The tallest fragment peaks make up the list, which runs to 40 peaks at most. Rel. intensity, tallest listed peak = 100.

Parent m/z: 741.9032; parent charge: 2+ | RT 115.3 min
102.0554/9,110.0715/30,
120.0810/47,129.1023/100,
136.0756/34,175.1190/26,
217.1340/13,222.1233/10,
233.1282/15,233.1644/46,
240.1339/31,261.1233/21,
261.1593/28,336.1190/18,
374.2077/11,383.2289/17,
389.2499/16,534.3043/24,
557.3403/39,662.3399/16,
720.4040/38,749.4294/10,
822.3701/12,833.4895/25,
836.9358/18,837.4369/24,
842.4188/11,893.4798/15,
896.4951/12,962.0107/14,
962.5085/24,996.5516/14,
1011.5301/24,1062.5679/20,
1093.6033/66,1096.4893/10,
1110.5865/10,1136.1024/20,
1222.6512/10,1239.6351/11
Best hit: FLEPYIYPVVSR, 99%
Modified residues: none
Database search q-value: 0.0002
Species: Mus musculus
Assigned peaks: {"175.1190": "y1", "557.3403": "y5", "720.4040": "y6", "833.4895": "y7", "996.5516": "y8", "1093.6033": "y9", "1222.6512": "y10", "261.1593": "b2", "233.1644": "a2", "374.2077": "internal PYI", "383.2289": "internal PVVS", "102.0554": "imm. E", "120.0810": "imm. F", "136.0756": "imm. Y"}

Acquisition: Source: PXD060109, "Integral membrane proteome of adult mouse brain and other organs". The origin of the sample is Mus musculus. The digesting enzyme was trypsin.